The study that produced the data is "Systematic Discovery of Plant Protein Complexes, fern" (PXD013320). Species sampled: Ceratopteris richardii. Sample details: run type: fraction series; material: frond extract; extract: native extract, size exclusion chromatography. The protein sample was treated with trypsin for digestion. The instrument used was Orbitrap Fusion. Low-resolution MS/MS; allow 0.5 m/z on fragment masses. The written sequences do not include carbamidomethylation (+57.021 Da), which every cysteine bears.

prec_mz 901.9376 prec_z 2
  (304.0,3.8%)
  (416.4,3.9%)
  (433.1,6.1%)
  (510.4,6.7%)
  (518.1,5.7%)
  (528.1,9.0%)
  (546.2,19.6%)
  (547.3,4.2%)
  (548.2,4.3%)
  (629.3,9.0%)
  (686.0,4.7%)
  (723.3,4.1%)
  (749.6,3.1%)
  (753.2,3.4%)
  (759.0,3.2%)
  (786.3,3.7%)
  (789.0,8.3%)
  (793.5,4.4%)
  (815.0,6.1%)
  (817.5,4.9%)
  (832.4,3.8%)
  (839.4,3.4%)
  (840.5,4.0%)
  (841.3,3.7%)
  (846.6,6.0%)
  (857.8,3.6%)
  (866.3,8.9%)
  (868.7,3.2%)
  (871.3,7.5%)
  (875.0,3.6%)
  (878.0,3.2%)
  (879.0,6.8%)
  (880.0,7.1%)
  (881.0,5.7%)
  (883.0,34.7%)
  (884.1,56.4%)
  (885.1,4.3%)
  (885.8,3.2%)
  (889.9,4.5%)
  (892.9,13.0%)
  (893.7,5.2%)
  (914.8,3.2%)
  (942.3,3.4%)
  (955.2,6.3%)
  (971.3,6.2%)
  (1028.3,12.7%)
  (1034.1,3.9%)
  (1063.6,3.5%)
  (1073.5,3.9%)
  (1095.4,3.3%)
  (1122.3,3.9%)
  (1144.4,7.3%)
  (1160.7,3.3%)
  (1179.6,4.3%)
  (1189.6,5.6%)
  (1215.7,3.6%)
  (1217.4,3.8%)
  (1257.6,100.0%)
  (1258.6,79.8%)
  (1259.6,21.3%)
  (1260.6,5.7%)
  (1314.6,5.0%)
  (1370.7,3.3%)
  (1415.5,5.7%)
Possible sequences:
1) SSEEIPEQEDAVTQIK	high, 99%
Calculated monoisotopic mass: 1801.8582 Da | Share of listed intensity explained: 46% | From protein: Uncharacterized protein (KP509_07G019100, A0A8T2UCG8) | Protein's organism: Ceratopteris richardii | Measured neutral mass: 1801.861 Da
Peak identities: 304.0 = b3, 433.1 = b4, 518.1 = a5, 528.1 = b5-H2O, 546.2 = b5, 547.3 = b5 M+1, 629.3 = y11++, 815.0 = y14++, 892.9 = prec-H2O++, 1144.4 = b10, 1257.6 = y11, 1258.6 = y11 M+1, 1314.6 = b12, 1370.7 = y12, 1415.5 = b13